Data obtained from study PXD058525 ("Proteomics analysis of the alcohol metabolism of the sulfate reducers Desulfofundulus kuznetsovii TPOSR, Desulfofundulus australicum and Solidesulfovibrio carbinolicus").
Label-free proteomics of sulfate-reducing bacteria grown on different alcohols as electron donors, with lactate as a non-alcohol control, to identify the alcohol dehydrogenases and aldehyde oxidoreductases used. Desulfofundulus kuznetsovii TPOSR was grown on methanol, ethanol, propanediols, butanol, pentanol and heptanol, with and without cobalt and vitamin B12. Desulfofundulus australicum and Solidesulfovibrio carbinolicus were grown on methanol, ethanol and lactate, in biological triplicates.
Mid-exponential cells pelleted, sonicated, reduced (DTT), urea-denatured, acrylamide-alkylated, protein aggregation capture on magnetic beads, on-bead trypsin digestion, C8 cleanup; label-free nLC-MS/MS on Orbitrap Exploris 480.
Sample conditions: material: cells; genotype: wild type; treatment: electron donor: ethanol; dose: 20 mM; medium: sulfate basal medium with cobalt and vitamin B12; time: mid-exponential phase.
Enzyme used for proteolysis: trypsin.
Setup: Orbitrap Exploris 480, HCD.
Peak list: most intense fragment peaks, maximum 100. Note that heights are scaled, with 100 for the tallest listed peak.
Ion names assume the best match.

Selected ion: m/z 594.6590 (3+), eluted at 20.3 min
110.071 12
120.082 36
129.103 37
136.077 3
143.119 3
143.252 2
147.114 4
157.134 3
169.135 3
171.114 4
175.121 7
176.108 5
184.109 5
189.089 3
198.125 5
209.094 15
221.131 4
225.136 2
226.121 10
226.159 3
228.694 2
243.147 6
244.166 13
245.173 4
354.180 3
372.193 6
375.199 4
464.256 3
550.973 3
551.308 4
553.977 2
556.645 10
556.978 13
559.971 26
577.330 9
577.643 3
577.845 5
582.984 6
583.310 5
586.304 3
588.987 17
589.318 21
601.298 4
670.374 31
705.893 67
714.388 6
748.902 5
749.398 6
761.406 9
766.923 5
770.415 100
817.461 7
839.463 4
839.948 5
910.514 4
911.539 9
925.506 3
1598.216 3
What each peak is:
mz,ion
175.121,y1
375.199,y3
601.298,y5
714.388,y6
464.256,y8^2+
670.374,y12^2+
705.893,y13^2+
770.415,y14^2+
556.645,y15^3+
243.147,b2
372.193,b3
761.406,y14-H2O^2+
225.136,b2-H2O
226.121,b2-NH3
354.180,b3-H2O
588.987,precursor-NH3^3+
143.119,internal LG-CO
171.114,internal LG
556.978,y15^3+ M+1
589.318,precursor-NH3^3+ M+1
Likeliest peptide: NKEAGELLGRIPEAER
Certainty: 0.99
Formula: C75H128N24O26
Theoretical neutral mass: 1780.9432 Da
Share of listed intensity explained: 54%
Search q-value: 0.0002
Protein match: Pilus assembly protein PilF (C3Y92_10110, A0A4P6HQ97)
Observed mass: 1780.955 Da
Order not shown by the fragments: G5-L8, G9-R10, P12-E13, A14-E15